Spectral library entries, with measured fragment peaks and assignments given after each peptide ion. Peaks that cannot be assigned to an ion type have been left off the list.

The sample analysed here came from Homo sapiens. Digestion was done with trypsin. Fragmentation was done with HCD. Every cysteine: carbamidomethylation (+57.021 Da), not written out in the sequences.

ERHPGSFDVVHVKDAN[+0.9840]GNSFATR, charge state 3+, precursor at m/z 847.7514
ion 175.120: 11 [y_1]
ion 209.141: 12 [int. VH-CO]
ion 237.134: 12 [int. VH]
ion 269.124: 12 [b_2-NH3]
ion 286.153: 13 [b_2]
ion 347.205: 10 [y_3]
ion 463.710: 49 [b_8(2+)]
ion 513.249: 12 [b_9(2+)]
ion 562.781: 13 [b_10(2+)]
ion 631.306: 32 [b_11(2+)]
ion 631.812: 37 [y_12-H2O(2+)]
ion 680.842: 12 [b_12(2+)]
ion 752.368: 82 [y_7]
ion 793.402: 15 [b_14-H2O(2+)]
ion 808.406: 17 [y_15(2+)]
ion 842.067: 24 [parent-NH3(3+)]
ion 926.413: 48 [b_8]
ion 938.434: 68 [y_9]
ion 939.451: 32 [y_17(2+)]
ion 1025.486: 30 [b_9]
ion 1053.460: 66 [y_10]
ion 1096.557: 13 [a_10]
ion 1124.550: 100 [b_10]
ion 1181.563: 69 [y_11]
ion 1261.609: 19 [b_11]
ion 1280.628: 47 [y_12]
Confidence: 99%

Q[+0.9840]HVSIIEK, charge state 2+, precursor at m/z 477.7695
ion 110.072: 15 [imm(H)]
ion 129.103: 24 [y_1-H2O]
ion 130.087: 20 [y_1-NH3]
ion 147.114: 20 [y_1]
ion 173.130: 4 [int. SI-CO]
ion 201.125: 6 [int. SI]
ion 209.141: 4 [int. HV-CO]
ion 215.141: 2 [int. IE-CO]
ion 237.137: 5 [int. HV]
ion 243.136: 6 [int. IE]
ion 249.100: 100 [b_2-H2O]
ion 250.083: 4 [b_2-NH3]
ion 258.147: 27 [y_2-H2O]
ion 267.111: 29 [b_2]
ion 276.157: 18 [y_2]
ion 282.183: 12 [int. VSI-H2O]
ion 300.194: 6 [int. VSI]
ion 314.210: 5 [int. SII]
ion 348.169: 20 [b_3-H2O]
ion 366.179: 13 [b_3]
ion 389.242: 21 [y_3]
ion 413.245: 13 [y_7(2+)]
ion 435.202: 17 [b_4-H2O]
ion 443.255: 3 [int. SIIE]
ion 453.215: 2 [b_4]
ion 468.764: 15 [parent-H2O(2+)]
ion 548.286: 12 [b_5-H2O]
ion 566.299: 3 [b_5]
ion 571.349: 2 [y_5-H2O]
ion 589.360: 36 [y_5]
ion 661.369: 4 [b_6-H2O]
ion 670.421: 2 [y_6-H2O]
ion 679.380: 4 [b_6]
ion 688.428: 40 [y_6]
Confidence: 99%